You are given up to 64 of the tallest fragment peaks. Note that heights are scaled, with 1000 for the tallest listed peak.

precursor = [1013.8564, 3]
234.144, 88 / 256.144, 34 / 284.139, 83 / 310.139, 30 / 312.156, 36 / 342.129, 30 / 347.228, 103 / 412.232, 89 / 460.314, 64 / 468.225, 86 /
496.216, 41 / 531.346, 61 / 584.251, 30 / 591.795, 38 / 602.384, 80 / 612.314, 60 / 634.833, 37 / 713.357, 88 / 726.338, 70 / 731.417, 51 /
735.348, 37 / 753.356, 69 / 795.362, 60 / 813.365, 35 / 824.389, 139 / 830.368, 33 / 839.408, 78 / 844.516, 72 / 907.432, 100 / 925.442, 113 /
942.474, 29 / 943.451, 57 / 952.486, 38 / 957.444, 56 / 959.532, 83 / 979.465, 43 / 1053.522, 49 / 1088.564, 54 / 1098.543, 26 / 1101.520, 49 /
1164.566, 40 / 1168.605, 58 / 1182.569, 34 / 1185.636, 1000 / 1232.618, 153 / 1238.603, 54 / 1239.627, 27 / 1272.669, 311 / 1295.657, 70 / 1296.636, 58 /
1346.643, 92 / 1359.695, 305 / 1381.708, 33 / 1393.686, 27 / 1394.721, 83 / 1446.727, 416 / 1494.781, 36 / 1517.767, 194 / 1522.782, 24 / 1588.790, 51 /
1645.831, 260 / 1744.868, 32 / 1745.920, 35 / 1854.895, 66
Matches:
1. [Gln->pyro-Glu]-QTPWKEATKEIVGAASSSPEDLEAAILSK | 0.99
PTMs: cyclisation to pyroglutamate on the N-terminus
Calculated mass: 3038.5448 Da
Intensity explained: 81%
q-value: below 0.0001
Source protein: Saccharopine dehydrogenase [NADP(+), L-glutamate-forming] (SMACR_02595, A0A8S9A061)
Protein's organism: Sordaria macrospora
Measured neutral mass: 3038.547 Da
Residues the ladder does not order: Q1-P3, K5-E6, S28-K29
Peak identities: 234.14: y2, 347.23: y3, 460.31: y4, 531.35: y5, 602.38: y6, 731.42: y7, 844.52: y8, 959.53: y9, 1088.56: y10, 1185.64: y11, 1272.67: y12, 1359.70: y13, 1446.73: y14, 1517.77: y15, 1588.79: y16, 1645.83: y17, 1744.87: y18, 310.14: b3, 496.22: b4, 753.36: b6, 824.39: b7, 925.44: b8, 1053.52: b9, 1182.57: b10, 591.80: b10^2, 1295.66: b11, 1394.72: b12, 1522.78: b14, 1854.90: b18, 1098.54: b21^2, 1168.61: y11-17, 735.35: b6-18, 907.43: b8-18, 1164.57: b10-18, 468.23: a4, 1494.78: a14, 256.14: int. PW-28, 284.14: int. PW, 342.13: int. PED, 412.23: int. PWK, 584.25: int. PEDLE, 612.31: int. PWKEA, 713.36: int. PWKEAT

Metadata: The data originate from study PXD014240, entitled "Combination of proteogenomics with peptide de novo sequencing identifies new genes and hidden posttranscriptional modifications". The specimen is from Sordaria macrospora. The sample: strain: R19027 (wild type); genotype: wild type; genome: PRJNA391581; material: mycelium; time: 7 days; medium: BMM liquid medium; method: trypsin digestion, pH 8. Proteolysis: trypsin.